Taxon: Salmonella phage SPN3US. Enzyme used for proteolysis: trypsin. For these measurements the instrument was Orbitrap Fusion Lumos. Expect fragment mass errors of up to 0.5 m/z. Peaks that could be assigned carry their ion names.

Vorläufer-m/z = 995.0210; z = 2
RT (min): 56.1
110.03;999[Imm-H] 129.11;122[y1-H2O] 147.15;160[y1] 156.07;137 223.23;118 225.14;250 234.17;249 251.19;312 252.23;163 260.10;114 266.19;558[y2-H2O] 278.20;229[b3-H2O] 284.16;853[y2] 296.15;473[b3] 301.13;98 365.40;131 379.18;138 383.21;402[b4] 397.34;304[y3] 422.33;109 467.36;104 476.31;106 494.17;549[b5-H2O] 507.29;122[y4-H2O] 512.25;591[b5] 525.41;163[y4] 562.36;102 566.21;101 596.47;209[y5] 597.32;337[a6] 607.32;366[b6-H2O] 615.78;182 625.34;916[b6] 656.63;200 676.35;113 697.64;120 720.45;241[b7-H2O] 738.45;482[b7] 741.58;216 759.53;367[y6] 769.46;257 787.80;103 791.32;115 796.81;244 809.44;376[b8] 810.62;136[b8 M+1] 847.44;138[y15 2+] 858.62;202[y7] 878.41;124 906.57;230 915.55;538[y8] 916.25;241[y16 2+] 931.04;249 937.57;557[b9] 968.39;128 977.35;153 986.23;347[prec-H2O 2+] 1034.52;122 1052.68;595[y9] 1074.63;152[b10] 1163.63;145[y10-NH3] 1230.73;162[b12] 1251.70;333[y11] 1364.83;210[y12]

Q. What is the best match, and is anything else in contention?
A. GTHSELLAQHGVYAQLHK
Estimated probability: 99%

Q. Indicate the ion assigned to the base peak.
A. m/z 110.03, ion Imm-H, the immonium ion of histidine.

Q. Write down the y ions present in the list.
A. y1, y2, y3, y4, y5, y6, y7, y8, y9, y11, y12, y15 and y16.

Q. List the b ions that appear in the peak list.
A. b3, b4, b5, b6, b7, b8, b9, b10 and b12.